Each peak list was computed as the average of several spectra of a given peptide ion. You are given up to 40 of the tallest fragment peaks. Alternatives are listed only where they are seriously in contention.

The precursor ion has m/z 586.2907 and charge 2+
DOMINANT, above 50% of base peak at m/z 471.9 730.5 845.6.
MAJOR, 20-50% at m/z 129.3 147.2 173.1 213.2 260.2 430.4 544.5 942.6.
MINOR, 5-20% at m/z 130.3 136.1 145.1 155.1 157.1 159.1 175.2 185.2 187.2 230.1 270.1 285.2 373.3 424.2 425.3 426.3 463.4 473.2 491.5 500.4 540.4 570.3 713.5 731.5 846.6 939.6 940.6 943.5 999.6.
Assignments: 129.3 = y1-H2O+; 145.1 = a2+; 147.2 = y1+; 155.1 = b2-H2O+; 159.1 = Imm-W; 173.1 = b2+; 213.2 = b3-NH3+; 230.1 = b3+; 260.2 = y2+; 373.3 = y3+; 424.2 = b5-H2O+; 430.4 = y4+; 471.9 = y8++; 491.5 = y9-H2O++; 500.4 = y9++; 544.5 = y5+; 713.5 = y6-NH3+; 730.5 = y6+; 731.5 = y6+ M+1; 845.6 = y7+; 846.6 = y7+ M+1; 942.6 = y8+; 943.5 = y8+ M+1; 999.6 = y9+
Suggested sequence: DGGPDWNGLLK
Probability correct: 0.99
Calculated mass: 1170.5669 Da | Matched intensity: 80% | Backbone bonds with an ion: 9 of 10

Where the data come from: Sample origin: Zea mays. Fragmentation mode: HCD. The fragment scans are low resolution (about ±0.5 m/z).